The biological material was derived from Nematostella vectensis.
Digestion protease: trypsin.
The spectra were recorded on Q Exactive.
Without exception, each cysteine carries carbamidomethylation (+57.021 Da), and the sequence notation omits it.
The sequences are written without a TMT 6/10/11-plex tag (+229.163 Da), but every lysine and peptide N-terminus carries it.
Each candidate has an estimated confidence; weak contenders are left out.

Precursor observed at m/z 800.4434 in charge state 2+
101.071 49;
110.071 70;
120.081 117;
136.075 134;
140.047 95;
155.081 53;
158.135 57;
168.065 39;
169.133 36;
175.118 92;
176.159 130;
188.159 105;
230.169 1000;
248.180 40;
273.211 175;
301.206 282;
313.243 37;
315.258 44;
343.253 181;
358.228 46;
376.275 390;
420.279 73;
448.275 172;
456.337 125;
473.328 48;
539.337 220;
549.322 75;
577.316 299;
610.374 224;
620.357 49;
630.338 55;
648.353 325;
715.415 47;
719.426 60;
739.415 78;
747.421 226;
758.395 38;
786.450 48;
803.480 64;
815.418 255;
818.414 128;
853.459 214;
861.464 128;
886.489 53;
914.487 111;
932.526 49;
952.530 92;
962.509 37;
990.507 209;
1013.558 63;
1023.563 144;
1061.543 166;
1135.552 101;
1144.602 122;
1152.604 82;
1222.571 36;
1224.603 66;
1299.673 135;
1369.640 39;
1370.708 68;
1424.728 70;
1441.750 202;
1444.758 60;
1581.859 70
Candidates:
1) AFEAVNEAYK, probability 99%
Modified residues: only the fixed ones
Error: +0.8 ppm
Share of listed intensity explained: 65%
Bonds covered: 9 of 9
Taxon: Nematostella vectensis
Order taken from the database: none
Peaks accounted for: [(376.275, "y1"), (539.337, "y2"), (610.374, "y3"), (739.415, "y4"), (853.459, "y5"), (952.530, "y6"), (1023.563, "y7"), (1152.604, "y8"), (1299.673, "y9"), (301.206, "b1"), (448.275, "b2"), (577.316, "b3"), (648.353, "b4"), (747.421, "b5"), (861.464, "b6"), (990.507, "b7"), (1061.543, "b8"), (1224.603, "b9"), (630.338, "b4-H2O"), (273.211, "a1"), (420.279, "a2"), (549.322, "a3"), (620.357, "a4"), (719.426, "a5"), (962.509, "a7"), (120.081, "imm F"), (136.075, "imm Y"), (230.169, "cleaved tag")]